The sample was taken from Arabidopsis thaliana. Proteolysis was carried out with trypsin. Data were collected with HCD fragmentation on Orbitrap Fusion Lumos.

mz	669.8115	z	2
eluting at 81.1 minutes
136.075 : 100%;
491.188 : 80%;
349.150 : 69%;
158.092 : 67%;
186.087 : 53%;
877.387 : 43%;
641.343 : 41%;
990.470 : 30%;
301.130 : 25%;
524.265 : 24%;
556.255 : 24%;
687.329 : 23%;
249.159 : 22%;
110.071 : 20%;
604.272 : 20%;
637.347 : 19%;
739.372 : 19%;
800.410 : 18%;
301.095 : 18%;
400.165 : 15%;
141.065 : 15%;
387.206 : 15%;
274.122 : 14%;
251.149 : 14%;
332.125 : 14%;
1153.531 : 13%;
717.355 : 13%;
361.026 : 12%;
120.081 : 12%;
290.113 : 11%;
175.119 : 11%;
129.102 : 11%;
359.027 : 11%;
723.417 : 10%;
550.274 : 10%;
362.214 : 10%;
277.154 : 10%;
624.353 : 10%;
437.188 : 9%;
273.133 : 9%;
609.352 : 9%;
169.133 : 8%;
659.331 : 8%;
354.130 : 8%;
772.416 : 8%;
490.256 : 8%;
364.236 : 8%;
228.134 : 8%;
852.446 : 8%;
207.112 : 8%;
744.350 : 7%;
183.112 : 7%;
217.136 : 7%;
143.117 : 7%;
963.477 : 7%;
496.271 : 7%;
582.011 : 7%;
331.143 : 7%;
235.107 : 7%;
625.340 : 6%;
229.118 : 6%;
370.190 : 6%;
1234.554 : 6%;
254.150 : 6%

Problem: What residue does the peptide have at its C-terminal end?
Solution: D, that is, aspartate.

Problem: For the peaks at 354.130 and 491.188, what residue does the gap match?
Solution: Gap: 137.058 | Match: histidine (H) | Residue mass: 137.059

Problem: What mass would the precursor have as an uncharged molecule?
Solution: First m/z − 1.00728, then × 2: 1337.608 Da.

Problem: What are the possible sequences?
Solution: NAYIC[Carbamidomethyl]LIHYGD
Chance of being right: 99%

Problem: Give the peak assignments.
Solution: 354.130 [y3+], 491.188 [y4+], 604.272 [y5+], 717.355 [y6+], 877.387 [y7+], 990.470 [y8+], 1153.531 [y9+], 186.087 [b2+], 349.150 [b3+], 331.143 [b3-H2O+], 332.125 [b3-NH3+], 158.092 [a2+], 207.112 [internal AY-CO], 235.107 [internal AY], 249.159 [internal YI-CO], 251.149 [internal IH], 273.133 [internal HY-CO], 274.122 [internal IC[Carbamidomethyl]], 277.154 [internal YI], 301.130 [internal HY], 364.236 [internal LIH], 387.206 [internal IC[Carbamidomethyl]L], 437.188 [internal YIC[Carbamidomethyl]], 524.265 [internal C[Carbamidomethyl]LIH], 110.071 [imm. H], 136.075 [imm. Y]

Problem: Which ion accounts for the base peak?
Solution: Ion imm. Y is the peak at m/z 136.075: the immonium ion of tyrosine.

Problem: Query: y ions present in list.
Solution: y3, y4, y5, y6, y7, y8 and y9.